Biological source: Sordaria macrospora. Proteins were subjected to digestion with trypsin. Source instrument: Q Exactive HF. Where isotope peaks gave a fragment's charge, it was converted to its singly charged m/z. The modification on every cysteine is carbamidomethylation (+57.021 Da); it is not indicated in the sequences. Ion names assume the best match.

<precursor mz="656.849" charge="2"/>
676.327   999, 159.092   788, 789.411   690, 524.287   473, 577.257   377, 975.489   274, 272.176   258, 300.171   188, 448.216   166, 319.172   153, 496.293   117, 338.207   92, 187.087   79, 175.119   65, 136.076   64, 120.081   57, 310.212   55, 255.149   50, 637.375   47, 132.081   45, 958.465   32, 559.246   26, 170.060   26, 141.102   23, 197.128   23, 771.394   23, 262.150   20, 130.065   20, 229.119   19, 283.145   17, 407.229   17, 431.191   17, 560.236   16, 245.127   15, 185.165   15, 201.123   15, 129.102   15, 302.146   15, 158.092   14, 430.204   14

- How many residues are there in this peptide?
  Number of residues: 11.

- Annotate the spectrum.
  175.119 y1 +R, 262.150 y2 +S, 319.172 y3 +G, 448.216 y4 +E, 577.257 y5 +E, 676.327 y6 +V, 789.411 y7 +I, 975.489 y8 +W, 338.207 b3 +[-17.0265]-QLI, 524.287 b4 +W, 637.375 b5 +I, 158.092 y1-NH3, 245.127 y2-NH3, 302.146 y3-NH3, 430.204 y4-H2O, 431.191 y4-NH3, 559.246 y5-H2O, 560.236 y5-NH3, 771.394 y7-H2O, 958.465 y8-NH3, 197.128 a2, 310.212 a3, 496.293 a4, 201.123 int VE-CO, 229.119 int VE, 272.176 int IW-CO, 300.171 int IW, 159.092 immonium W

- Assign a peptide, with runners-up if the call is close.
  [-17.0265]-QLIWIVEEGSR (secure)

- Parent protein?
  AMP-dependent synthetase/ligase domain-containing protein (SMACR_03238, A0A8S8ZUA7), residues 211 to 221.

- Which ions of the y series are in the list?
  y1, y2, y3, y4, y5, y6, y7 and y8.

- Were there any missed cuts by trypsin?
  None present.

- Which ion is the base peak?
  You are looking at y6 at m/z 676.327, which corresponds to the last 6 residues (VEEGSR), charge 1+.